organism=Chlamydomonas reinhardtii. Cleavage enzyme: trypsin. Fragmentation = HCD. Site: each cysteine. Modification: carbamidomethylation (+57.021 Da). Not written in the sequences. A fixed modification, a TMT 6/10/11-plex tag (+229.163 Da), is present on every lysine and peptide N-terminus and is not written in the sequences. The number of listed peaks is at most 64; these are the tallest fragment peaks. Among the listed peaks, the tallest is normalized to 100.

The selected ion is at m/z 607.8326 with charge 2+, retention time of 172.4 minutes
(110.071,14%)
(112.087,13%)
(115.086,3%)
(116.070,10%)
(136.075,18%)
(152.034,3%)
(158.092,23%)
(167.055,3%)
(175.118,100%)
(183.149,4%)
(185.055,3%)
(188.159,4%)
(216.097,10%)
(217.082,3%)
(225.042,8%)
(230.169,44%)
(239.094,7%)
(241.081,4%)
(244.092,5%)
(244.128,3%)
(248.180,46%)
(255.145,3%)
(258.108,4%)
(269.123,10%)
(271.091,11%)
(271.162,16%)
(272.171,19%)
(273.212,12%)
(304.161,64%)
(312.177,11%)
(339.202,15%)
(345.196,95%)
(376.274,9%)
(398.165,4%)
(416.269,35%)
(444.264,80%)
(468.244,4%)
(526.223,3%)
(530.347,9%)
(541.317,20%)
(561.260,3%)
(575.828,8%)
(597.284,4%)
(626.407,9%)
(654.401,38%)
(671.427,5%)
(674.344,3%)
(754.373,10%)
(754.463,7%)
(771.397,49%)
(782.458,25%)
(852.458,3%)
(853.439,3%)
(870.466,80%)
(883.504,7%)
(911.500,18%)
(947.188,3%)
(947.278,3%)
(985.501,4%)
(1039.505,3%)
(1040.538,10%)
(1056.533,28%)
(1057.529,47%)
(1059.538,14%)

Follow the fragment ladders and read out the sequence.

Neutral precursor mass: 1213.651 Da, from m/z 607.8326 at charge 2+.

y series, read from the C-terminus, starting from water plus a proton (19.018):
y1 175.118: +156.100 = R
y2 304.161: +129.043 = E
y4 561.260: +257.099 = a gap consistent with A + W, or C(+57.02) + P, or E + Q
y5 674.344: +113.084 = L/I
y6 771.397: +97.053 = P
y7 870.466: +99.069 = V
From: last y ion; to: whole peptide (MH+); difference: 344.19 = D with the terminal +229.16

b ladder from the N-terminus, baseline proton = 1.007:
b1 345.196: +344.189 = D with the terminal +229.16
b2 444.264: +99.068 = V
b3 541.317: +97.053 = P
b4 654.401: +113.084 = L/I
b5 782.458: +128.057 = Q
b6 911.500: +129.042 = E
b7 1040.538: +129.038 = E
Gap between the last b ion and the whole peptide (MH+, less water): 156.11 = R

The matched sequence, DVPLQEER, has a theoretical mass of 1213.651 Da. Note that the steps do not separate L from I.

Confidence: high, 99%
Explained peaks:
112.087 → immonium R-NH3
158.092 → y1-NH3
175.118 → y1
230.169 → intact tag
258.108 → internal QE
304.161 → y2
339.202 → internal PLQ
345.196 → b1
416.269 → a2
444.264 → b2
468.244 → internal PLQE
541.317 → b3
561.260 → y4
597.284 → internal PLQEE
626.407 → a4
654.401 → b4
674.344 → y5
754.373 → y6-NH3
754.463 → a5
771.397 → y6
782.458 → b5
852.458 → y7-H2O
853.439 → y7-NH3
870.466 → y7
883.504 → a6
911.500 → b6
1040.538 → b7